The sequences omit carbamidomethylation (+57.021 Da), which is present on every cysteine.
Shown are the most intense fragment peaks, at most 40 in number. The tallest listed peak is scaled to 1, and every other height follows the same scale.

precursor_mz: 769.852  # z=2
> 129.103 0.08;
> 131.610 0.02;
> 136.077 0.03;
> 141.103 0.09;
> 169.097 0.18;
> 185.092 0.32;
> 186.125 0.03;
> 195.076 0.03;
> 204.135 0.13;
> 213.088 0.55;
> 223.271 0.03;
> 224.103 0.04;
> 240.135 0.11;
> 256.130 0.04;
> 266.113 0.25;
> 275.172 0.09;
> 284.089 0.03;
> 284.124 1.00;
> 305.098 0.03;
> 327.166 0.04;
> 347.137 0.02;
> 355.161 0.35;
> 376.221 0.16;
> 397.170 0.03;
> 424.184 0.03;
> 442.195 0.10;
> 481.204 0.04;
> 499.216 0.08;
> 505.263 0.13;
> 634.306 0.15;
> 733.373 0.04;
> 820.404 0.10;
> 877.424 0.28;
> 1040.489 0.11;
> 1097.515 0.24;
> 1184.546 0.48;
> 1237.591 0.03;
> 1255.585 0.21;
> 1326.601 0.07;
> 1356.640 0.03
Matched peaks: 204.135 = y2 +GK, 275.172 = y3 +A, 376.221 = y4 +T, 505.263 = y5 +E, 634.306 = y6 +E, 733.373 = y7 +V, 820.404 = y8 +S, 877.424 = y9 +G, 1040.489 = y10 +Y, 1097.515 = y11 +G, 1184.546 = y12 +S, 1255.585 = y13 +A, 213.088 = b2 +DP, 284.124 = b3 +A, 355.161 = b4 +A, 442.195 = b5 +S, 499.216 = b6 +G, 129.103 = y1-H2O, 186.125 = y2-H2O, 195.076 = b2-H2O, 266.113 = b3-H2O, 424.184 = b5-H2O, 481.204 = b6-H2O, 185.092 = a2, 256.130 = a3, 327.166 = a4, 141.103 = internal-PA-CO, 169.097 = internal-PA, 240.135 = internal-PAA, 136.077 = imm Y
First choice: DPAASGYGSVEETAGK
Certainty: 99%
Modifications: none
Molecular formula: C64H99N17O27
Monoisotopic mass: 1537.6896 Da
Backbone bonds with an ion: 13 of 15
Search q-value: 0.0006
Protein match: Uncharacterized protein (SMACR_03041, A0A8S8ZVW5)
Location: 72-87
Stretches of unproven order: D1-P2, G15-K16

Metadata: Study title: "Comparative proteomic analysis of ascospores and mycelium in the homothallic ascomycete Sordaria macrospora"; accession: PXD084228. Taxonomy: Sordaria macrospora. The study compares the proteomes of wild-type Sordaria macrospora sexual spores (ascospores) and vegetative mycelium to understand spore stress resistance. Three biological replicates per stage were analysed by label-free quantitative LC-MS after gel fractionation of each sample. The sample: genotype: wild type; medium: SWG medium. enzyme=trypsin. The instrument in this experiment was Q Exactive HF; ions were fragmented by HCD.